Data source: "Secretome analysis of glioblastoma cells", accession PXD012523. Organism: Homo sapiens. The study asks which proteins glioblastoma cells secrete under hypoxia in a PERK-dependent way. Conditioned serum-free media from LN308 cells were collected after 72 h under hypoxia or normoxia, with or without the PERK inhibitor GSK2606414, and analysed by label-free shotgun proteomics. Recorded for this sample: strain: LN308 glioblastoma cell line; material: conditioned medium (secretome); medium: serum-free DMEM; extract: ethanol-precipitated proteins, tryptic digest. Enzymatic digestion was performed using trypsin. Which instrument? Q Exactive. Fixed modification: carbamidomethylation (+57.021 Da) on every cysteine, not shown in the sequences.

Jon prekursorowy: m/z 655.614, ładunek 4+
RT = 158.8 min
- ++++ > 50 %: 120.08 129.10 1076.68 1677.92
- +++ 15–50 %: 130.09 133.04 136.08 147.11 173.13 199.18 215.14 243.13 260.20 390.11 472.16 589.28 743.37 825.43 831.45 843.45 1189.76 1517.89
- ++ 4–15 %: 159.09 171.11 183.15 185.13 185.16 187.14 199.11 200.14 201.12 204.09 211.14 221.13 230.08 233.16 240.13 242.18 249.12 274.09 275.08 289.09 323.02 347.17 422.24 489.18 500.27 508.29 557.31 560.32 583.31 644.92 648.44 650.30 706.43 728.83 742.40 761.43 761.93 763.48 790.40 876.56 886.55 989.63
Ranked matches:
#1 IEKELETVCNDVLSLLDKFLIK	very high, 99%
Modified residues: only the fixed ones; Elemental formula: C118H199N27O37S; Monoisotopic mass: 2618.4241 Da; Intensity explained: 68%; Bond coverage: 16 of 21; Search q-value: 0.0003; Protein match: 14-3-3 protein eta (YWHAH, Q04917); Residues: 89-110
Matched peaks:
129.10 y1-H2O
1677.92 y14
120.08 F immonium
1076.68 y9
1189.76 y10
147.11 y1
133.04 C(cam) immonium
390.11 CND internal
825.43 b7-H2O
173.13 TV-CO internal
243.13 b2
1517.89 y13
130.09 y1-NH3
843.45 b7
215.14 a2
260.20 y2
500.27 b4
201.12 TV internal
742.40 b6
489.18 VCND internal
275.08 CN internal
644.92 y11^2
230.08 ND internal
989.63 y8
648.44 y5
763.48 y6
187.14 y3^2
876.56 y7
242.18 y2-H2O